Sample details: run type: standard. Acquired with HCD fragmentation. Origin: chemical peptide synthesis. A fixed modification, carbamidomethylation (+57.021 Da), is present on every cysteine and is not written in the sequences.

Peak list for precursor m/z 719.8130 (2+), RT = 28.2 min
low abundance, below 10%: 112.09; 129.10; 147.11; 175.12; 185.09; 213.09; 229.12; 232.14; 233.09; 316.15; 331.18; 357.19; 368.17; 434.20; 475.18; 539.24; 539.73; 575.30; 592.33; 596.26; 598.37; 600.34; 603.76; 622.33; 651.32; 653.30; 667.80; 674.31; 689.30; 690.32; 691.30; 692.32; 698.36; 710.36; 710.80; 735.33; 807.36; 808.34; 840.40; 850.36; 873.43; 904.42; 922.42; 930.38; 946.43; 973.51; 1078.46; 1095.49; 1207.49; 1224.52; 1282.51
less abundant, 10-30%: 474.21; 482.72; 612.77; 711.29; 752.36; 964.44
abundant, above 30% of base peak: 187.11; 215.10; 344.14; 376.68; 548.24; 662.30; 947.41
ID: DVEMPDCGFRGR
Est. probability: 99%
Mods: only the fixed ones | Monoisotopic mass: 1437.6129 Da | Matched intensity: 86% | Cleavages seen: 9 of 11 | Observed mass: 1437.611 Da
Peak labels:
* 376.68 = y6++
* 662.30 = y11++
* 548.24 = y9++
* 344.14 = b3
* 947.41 = y8-NH3
* 215.10 = b2
* 187.11 = a2
* 482.72 = y8++
* 711.29 = parent-NH3++
* 964.44 = y8
* 474.21 = y8-NH3++
* 612.77 = y10++
* 752.36 = y6
* 175.12 = y1
* 735.33 = y6-NH3
* 232.14 = y2
* 539.73 = y9-NH3++
* 1078.46 = y9-NH3
* 1207.49 = b10
* 850.36 = y7-NH3
* 229.12 = int(VE)
* 368.17 = y6-NH3++
* 475.18 = b4
* 575.30 = y5-NH3
* 946.43 = y8-H2O
* 112.09 = R-NH3 immonium
* 1095.49 = y9
* 603.76 = y10-H2O++
* 213.09 = int(PD)
* 592.33 = y5
* 653.30 = y11-H2O++
* 1224.52 = y10
* 434.20 = y7++
* 316.15 = a3
* 539.24 = y9-H2O++
* 185.09 = int(PD-CO)